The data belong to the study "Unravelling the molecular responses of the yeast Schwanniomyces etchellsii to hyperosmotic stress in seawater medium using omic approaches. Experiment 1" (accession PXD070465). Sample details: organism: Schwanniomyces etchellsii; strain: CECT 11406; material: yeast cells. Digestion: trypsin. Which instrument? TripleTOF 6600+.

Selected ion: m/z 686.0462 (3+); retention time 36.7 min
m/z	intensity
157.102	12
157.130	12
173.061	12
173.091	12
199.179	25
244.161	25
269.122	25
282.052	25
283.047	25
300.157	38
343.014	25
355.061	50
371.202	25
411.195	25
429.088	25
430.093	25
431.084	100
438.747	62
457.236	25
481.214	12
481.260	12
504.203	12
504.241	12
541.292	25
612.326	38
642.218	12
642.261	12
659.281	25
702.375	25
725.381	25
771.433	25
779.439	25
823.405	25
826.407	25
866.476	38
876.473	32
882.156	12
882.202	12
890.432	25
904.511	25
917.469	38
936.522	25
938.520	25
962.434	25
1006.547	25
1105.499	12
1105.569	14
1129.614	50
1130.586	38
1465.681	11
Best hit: ADLAQLLLLNDPPSSVVYK, 0.90
Modifications: none
Elemental formula: C94H154N22O29
Calculated mass: 2055.1252 Da
Mass error: -4.1 ppm
Explained intensity: 16%
Measured neutral mass: 2055.117 Da
Annotation: y8++ = 438.75, b3+ = 300.16, b6+ = 612.33, y8+ = 876.47, y7+ = 779.44, y10+ = 1105.57